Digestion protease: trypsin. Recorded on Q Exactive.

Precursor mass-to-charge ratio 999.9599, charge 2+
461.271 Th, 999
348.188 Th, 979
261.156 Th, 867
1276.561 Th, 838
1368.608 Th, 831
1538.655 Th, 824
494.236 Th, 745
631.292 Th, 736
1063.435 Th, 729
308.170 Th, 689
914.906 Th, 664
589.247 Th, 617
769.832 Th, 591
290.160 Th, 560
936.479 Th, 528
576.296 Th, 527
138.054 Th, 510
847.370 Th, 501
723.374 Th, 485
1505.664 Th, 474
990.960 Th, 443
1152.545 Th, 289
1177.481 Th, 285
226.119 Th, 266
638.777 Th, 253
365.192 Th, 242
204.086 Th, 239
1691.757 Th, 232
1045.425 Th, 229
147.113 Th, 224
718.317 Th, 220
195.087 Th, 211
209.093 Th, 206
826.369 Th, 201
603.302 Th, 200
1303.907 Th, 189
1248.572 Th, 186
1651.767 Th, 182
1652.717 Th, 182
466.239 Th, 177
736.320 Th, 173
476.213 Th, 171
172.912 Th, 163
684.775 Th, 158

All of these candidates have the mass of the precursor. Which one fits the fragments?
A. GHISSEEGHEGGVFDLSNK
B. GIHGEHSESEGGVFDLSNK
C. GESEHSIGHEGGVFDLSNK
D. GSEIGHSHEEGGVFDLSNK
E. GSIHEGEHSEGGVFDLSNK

B, peptide GIHGEHSESEGGVFDLSNK. b and y ions matched to peaks: 19 for A, 27 for B, 16 for C, 16 for D and 18 for E.

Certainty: almost certain, 99%
Peak annotations:
147.11: y1
195.09: internal-HG
261.16: y2
290.16: b3-H2O
308.17: b3
348.19: y3
365.19: b4
461.27: y4
466.24: a5
494.24: b5
576.30: y5
589.25: b12++
603.30: a6
631.29: b6
638.78: b13++
718.32: b7
723.37: y6
769.83: b15++
826.37: b16++
847.37: b8
914.91: y17++
936.48: y9
990.96: prec-H2O++
1045.43: b10-H2O
1063.44: b10
1152.55: y11
1177.48: b12
1276.56: b13
1368.61: y13
1505.66: y14
1538.66: b15
1651.77: b16
1691.76: y16